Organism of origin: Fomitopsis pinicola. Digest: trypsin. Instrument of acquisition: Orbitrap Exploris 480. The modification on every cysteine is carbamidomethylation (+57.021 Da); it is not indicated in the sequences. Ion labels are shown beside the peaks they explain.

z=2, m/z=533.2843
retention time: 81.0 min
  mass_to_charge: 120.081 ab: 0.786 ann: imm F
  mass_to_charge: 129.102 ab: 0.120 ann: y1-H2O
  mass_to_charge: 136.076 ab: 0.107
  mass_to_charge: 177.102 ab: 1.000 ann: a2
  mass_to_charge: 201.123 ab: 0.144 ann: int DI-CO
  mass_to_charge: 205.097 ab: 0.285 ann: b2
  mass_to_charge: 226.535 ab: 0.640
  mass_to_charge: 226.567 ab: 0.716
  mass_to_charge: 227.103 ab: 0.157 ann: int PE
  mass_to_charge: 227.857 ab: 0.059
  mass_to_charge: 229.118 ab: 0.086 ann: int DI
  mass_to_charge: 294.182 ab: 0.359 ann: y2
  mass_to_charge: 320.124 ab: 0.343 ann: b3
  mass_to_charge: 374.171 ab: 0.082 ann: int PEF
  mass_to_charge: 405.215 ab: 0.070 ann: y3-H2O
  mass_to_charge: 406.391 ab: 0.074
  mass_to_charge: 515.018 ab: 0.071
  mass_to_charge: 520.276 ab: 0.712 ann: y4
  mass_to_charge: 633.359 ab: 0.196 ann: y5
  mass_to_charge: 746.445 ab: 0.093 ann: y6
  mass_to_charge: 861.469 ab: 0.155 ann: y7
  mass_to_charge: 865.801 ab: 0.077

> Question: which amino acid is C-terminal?
The residue is lysine (K).

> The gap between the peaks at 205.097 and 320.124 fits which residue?
Here the gap is 115.027, a match for aspartate (D) with its residue mass of 115.027.

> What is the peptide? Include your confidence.
GFDIIPEFK - 99%

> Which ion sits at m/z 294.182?
m/z 294.182 is identified as y2, representing the last 2 residues (FK), charge 1+.